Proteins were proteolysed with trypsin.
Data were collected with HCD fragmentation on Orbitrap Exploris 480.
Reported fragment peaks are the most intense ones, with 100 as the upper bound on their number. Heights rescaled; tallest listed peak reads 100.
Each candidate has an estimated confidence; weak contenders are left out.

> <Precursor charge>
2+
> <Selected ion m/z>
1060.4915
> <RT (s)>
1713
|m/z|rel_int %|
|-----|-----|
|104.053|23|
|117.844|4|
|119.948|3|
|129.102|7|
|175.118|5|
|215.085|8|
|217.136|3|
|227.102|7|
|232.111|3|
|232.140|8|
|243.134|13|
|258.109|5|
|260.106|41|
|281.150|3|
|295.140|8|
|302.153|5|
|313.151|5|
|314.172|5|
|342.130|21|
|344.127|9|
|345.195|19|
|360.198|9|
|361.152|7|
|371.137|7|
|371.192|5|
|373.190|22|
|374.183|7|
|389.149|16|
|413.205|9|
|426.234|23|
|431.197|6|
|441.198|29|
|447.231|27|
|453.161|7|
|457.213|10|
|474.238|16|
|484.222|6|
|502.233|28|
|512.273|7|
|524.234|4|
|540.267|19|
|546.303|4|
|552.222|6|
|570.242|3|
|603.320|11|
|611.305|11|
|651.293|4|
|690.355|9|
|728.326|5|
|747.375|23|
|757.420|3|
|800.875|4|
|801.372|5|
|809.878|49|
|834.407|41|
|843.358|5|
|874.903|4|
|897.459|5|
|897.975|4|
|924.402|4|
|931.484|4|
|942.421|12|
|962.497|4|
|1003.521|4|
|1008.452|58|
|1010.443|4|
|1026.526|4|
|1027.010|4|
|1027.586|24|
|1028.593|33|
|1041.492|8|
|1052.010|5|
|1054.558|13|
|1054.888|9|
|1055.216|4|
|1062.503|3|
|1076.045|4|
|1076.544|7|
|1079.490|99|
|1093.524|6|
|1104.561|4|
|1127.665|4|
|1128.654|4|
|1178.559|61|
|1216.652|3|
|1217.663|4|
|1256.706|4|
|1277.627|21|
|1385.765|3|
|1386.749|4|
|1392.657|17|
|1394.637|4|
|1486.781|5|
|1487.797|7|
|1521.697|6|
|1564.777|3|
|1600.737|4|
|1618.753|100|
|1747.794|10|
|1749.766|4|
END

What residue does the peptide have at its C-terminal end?
Arginine [R].

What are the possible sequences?
AGMLEPEDVVAC[Propionamide]SGSGVSGAGR
Confidence in the match: 90%

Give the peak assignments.
- imm. M, 104.053
- y1, 175.118
- EP internal, 227.102
- a3, 232.111
- y2, 232.140
- LE internal, 243.134
- b3, 260.106
- GML internal, 302.153
- DVV internal, 314.172
- PED internal, 342.130
- a4, 345.195
- y4, 360.198
- b4, 373.190
- GMLE internal, 431.197
- PEDV internal, 441.198
- y5, 447.231
- a5, 474.238
- b5-H2O, 484.222
- b5, 502.233
- PEDVV internal, 540.267
- y6, 546.303
- y7, 603.320
- PEDVVA internal, 611.305
- y8, 690.355
- b7, 728.326
- y9, 747.375
- y17-H2O++, 800.875
- y17-NH3++, 801.372
- y17++, 809.878
- y10, 834.407
- b8, 843.358
- b9, 942.421
- y11, 1008.452
- b10, 1041.492
- y12, 1079.490
- y13, 1178.559
- y14, 1277.627
- y15, 1392.657
- y16, 1521.697
- y17-H2O, 1600.737
- y17, 1618.753
- y18, 1747.794

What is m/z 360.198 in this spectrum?
The peak at m/z 360.198 comes from y4, that is, the last 4 residues (GAGR), charge 1+.